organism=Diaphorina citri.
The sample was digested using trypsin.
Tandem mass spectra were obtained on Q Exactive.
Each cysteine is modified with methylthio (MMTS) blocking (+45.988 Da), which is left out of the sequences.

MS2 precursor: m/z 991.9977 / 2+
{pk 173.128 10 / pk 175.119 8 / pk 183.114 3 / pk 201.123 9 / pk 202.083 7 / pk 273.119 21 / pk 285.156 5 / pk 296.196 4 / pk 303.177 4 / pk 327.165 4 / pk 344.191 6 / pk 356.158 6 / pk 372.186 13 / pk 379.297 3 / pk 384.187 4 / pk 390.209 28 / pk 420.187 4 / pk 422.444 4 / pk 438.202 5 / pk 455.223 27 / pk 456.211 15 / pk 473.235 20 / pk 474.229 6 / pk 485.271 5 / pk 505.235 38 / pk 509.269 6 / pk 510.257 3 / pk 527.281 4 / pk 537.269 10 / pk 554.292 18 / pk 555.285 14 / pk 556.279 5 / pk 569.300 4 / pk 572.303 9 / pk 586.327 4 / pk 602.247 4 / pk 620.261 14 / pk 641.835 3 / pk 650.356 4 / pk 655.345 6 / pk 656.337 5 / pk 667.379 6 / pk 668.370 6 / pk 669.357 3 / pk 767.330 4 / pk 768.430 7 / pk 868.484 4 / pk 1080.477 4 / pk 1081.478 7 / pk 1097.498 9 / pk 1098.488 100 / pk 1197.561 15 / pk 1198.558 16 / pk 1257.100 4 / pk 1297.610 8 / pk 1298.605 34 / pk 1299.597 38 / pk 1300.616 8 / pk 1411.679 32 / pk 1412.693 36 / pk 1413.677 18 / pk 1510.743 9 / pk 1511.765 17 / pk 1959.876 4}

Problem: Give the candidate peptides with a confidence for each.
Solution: TVSNAVITVPAYFN[+0.9840]DSQR
Posterior probability: 99%

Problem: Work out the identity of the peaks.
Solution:
y1	175.119
y2	303.177
y3	390.209
y4	505.235
y5	620.261
y6	767.330
y9	1098.488
y10	1197.561
y11	1298.605
y12	1411.679
y13	1510.743
b2	201.123
b5	473.235
b6	572.303
y5-H2O	602.247
y9-H2O	1080.477
b2-H2O	183.114
b4-H2O	384.187
b5-H2O	455.223
b5-NH3	456.211
b6-H2O	554.292
b7-H2O	667.379
b7-NH3	668.370
b8-H2O	768.430
b9-NH3	868.484
a2	173.128
int SN	202.083
int SNA	273.119
int NAV	285.156
int VSNA	372.186
y10+i	1198.558
y11+i	1299.597
y12+i	1412.693